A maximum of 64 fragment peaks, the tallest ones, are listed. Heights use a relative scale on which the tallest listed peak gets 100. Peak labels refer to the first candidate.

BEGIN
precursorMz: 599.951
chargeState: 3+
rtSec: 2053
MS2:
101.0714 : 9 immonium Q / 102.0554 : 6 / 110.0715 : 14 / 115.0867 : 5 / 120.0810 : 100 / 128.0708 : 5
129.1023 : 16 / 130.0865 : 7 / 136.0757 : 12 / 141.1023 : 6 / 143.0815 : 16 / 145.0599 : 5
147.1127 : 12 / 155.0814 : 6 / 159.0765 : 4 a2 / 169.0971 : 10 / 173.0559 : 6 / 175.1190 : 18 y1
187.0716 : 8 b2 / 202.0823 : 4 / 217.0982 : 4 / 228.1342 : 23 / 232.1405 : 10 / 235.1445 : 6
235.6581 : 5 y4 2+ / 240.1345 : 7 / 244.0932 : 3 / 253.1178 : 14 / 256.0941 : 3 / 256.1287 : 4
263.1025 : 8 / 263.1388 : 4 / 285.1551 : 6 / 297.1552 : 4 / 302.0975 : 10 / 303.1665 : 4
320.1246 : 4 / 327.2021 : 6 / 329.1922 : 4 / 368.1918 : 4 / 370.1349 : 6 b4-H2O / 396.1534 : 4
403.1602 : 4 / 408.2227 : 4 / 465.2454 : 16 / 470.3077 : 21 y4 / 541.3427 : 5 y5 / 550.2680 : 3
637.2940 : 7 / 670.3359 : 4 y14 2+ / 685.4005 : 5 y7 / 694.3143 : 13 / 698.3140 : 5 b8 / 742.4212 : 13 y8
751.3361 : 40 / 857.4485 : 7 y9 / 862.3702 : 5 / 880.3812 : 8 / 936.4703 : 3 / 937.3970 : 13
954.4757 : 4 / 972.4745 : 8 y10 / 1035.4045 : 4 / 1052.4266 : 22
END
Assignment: ADNSAPAAQDDGSGAPVVR
Confidence: almost certain
Modified residues: none; Chemical formula: C72H116N24O30; Calculated monoisotopic mass: 1796.8289 Da; Matched intensity: 19%; Backbone bonds with an ion: 10 of 18

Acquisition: Origin (species): Drosophila melanogaster. Proteins were cut into peptides with trypsin. Spectra were acquired by HCD fragmentation; the instrument was Q Exactive.